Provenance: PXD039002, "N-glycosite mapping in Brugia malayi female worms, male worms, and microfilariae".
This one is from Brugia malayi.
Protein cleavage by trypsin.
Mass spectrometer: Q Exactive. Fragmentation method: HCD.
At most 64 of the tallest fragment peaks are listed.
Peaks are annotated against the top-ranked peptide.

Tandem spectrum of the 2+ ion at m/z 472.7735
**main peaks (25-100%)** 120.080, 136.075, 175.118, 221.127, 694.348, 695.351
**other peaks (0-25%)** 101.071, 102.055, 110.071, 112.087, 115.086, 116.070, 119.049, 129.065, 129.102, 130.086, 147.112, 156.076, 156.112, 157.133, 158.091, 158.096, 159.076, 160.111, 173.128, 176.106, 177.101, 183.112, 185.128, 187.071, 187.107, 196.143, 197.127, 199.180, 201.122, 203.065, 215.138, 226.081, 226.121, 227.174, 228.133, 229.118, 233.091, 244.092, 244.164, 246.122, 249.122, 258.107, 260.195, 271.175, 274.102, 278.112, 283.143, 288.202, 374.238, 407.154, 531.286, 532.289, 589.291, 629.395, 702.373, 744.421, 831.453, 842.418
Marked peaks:
831.453 y8
129.102 y1-H2O
744.421 y7
201.122 b2
147.112 y1
173.128 a2
244.164 y4^2+
130.086 y1-NH3
183.112 b2-H2O
260.195 y2
629.395 y6
374.238 y3
Interpretation: ISDAALNLK
Estimated confidence: fairly confident, 90%
Lower-ranked matches: -
Mods: none; Neutral mass: 943.532 Da; Stretches of unproven order: none